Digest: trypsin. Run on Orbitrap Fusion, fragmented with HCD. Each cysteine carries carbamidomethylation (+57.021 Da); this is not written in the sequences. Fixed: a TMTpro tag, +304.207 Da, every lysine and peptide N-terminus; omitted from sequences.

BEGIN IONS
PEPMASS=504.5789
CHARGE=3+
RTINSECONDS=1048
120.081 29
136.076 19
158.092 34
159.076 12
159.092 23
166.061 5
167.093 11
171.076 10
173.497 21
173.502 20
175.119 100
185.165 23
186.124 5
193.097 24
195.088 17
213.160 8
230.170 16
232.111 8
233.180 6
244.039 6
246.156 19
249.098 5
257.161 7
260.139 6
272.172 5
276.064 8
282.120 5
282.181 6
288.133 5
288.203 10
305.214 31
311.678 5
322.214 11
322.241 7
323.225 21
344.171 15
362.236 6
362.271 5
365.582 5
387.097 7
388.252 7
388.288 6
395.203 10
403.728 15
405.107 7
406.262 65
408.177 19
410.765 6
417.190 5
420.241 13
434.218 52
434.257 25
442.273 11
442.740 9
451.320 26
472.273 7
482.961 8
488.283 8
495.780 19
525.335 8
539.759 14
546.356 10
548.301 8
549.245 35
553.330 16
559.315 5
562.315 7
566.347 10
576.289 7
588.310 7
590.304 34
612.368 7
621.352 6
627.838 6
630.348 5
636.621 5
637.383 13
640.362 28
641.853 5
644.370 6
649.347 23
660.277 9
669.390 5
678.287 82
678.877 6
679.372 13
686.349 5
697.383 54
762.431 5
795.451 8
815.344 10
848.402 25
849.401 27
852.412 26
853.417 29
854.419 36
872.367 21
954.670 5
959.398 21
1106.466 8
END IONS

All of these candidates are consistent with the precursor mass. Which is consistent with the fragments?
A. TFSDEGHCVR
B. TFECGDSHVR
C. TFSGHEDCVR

The answer is C, TFSGHEDCVR.

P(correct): 0.99
Marked peaks: 120.081 is F immonium | 158.092 is y1-NH3 | 167.093 is int. GH-CO | 175.119 is y1 | 195.088 is int. GH | 257.161 is y2-NH3 | 276.064 is int. DC | 282.120 is int. SGH | 305.214 is whole tag | 387.097 is int. EDC-H2O | 405.107 is int. EDC | 406.262 is b1 | 408.177 is y6 2+ | 417.190 is y3-NH3 | 434.218 is y3 | 525.335 is a2 | 539.759 is b7 2+ | 549.245 is y4 | 553.330 is b2 | 612.368 is a3 | 640.362 is b3 | 660.277 is y5-H2O | 669.390 is a4 | 678.287 is y5 | 679.372 is b4-H2O | 697.383 is b4 | 815.344 is y6 | 872.367 is y7 | 959.398 is y8 | 1106.466 is y9